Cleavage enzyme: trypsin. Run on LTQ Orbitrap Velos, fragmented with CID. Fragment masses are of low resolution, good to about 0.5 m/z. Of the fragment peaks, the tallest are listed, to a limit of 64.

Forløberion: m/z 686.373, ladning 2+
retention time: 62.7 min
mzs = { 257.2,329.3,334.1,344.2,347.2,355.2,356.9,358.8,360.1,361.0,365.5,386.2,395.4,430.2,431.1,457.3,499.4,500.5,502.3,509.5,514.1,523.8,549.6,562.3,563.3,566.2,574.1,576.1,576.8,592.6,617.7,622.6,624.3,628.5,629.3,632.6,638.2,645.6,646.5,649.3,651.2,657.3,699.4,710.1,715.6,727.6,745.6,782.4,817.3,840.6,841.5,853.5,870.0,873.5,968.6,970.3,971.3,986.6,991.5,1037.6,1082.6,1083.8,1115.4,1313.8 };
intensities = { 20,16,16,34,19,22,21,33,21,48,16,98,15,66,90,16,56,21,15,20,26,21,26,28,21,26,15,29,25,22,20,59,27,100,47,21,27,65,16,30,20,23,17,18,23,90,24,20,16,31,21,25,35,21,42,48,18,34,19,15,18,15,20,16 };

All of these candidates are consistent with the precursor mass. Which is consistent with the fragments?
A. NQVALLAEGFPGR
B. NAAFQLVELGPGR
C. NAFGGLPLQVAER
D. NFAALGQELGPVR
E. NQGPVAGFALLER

B

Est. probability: 99%
Peak annotations:
y3: 329.3
y4: 386.2
y5: 499.4
y6: 628.5
y7: 727.6
y8: 840.6
y9: 968.6
b3: 257.2
b6: 645.6
b8: 873.5
b9: 986.6
y5 isotope: 500.5
y6 isotope: 629.3
b6 isotope: 646.5
y8 isotope: 841.5